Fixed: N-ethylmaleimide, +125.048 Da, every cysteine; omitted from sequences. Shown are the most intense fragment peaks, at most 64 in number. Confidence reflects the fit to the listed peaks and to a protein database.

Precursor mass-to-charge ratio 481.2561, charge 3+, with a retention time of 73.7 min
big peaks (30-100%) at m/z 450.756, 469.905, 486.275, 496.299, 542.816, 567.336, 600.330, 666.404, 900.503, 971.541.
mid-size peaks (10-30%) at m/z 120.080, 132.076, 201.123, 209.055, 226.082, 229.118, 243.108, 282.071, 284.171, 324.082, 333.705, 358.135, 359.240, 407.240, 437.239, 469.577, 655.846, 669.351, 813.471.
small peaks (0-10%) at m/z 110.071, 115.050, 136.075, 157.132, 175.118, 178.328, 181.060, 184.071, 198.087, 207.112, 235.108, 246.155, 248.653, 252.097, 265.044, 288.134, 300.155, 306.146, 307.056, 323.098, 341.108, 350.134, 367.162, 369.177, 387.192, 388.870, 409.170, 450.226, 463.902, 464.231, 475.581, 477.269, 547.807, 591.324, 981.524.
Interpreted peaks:
y1: 175.12
y2: 246.16
y3: 359.24
y4: 496.30
y4^2: 248.65
y5: 567.34
y5^2: 284.17
y6: 666.40
y6^2: 333.71
y7: 813.47
y7^2: 407.24
y8: 900.50
y8^2: 450.76
y9: 971.54
y9^2: 486.28
y10^2: 542.82
y11^2: 600.33
b2: 243.11
b3: 358.14
y9-18^2: 477.27
y11-18^2: 591.32
y12-17^2: 655.85
b2-17: 226.08
b3-17: 341.11
parent-17^3: 475.58
int DI-28: 201.12
int SF-28: 207.11
int DI: 229.12
int SF: 235.11
int ASF-18: 288.13
int DIA: 300.16
int ASF: 306.15
imm. H: 110.07
imm. F: 120.08
What it could be:
1. NQDIASFVAHLAR: 99%
PTMs: none; Theoretical neutral mass: 1440.7474 Da; Precursor mass error: -0.6 ppm; Explained intensity: 75%; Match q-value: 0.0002; Observed mass: 1440.746 Da; Residues the ladder does not order: N1-Q2

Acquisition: Species in the dataset: Yarrowia lipolytica and Rhodotorula toruloides. Recorded for this sample: strain: IFO0880; material: cells; method: label-free data-dependent acquisition, Orbitrap Fusion Lumos. Protease: trypsin. Fragmentation was carried out by HCD.